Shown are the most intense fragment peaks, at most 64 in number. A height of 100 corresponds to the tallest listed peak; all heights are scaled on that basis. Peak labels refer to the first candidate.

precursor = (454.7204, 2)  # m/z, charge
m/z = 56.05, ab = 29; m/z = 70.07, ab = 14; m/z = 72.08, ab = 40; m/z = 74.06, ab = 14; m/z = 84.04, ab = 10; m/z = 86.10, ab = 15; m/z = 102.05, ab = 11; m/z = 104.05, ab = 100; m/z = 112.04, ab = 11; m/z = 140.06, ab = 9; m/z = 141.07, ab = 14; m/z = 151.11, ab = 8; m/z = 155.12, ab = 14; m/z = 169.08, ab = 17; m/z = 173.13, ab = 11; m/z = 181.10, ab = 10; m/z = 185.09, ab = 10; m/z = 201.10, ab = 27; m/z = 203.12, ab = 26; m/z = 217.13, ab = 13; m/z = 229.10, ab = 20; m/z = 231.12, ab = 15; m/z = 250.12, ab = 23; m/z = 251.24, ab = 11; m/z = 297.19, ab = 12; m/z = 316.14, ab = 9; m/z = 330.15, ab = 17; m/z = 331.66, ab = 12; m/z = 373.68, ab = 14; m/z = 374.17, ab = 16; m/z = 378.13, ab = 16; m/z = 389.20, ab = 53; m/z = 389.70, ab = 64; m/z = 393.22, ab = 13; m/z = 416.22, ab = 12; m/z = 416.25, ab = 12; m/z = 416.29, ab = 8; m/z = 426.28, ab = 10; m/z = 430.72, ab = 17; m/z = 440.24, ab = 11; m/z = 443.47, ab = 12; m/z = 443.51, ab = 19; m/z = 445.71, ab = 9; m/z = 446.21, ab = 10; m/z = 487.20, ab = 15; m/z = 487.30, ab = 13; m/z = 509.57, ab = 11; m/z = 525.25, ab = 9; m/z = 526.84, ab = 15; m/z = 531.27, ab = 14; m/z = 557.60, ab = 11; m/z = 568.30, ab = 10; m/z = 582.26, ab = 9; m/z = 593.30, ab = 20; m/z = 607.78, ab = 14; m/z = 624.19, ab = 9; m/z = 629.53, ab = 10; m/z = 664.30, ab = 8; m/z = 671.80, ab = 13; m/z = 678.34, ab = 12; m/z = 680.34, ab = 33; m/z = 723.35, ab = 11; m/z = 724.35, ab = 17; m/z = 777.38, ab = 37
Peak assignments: y3 +FAR 393.22; y5 +AE 593.30; y6 +S 680.34; y7 +P 777.38; y7++ 389.20; b2 +MP 229.10; y6-H2O++ 331.66; a2 201.10; parent-H2O++ 445.71; parent-NH3++ 446.21; imm P 70.07; imm M 104.05
First choice: MPSAEFAR
Certainty: fairly confident
Alternatives: none in contention
Modifications: none
Molecular formula: C39H61N11O12S
Explained intensity: 31%
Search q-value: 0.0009
Measured neutral mass: 907.426 Da
Order taken from the database: A4-E5, F6-R8

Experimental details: The sample material stems from Morus alba. Enzymatic digestion was performed using trypsin. MS instrument: 6550 iFunnel Q-TOF LC/MS | fragmentation: CID.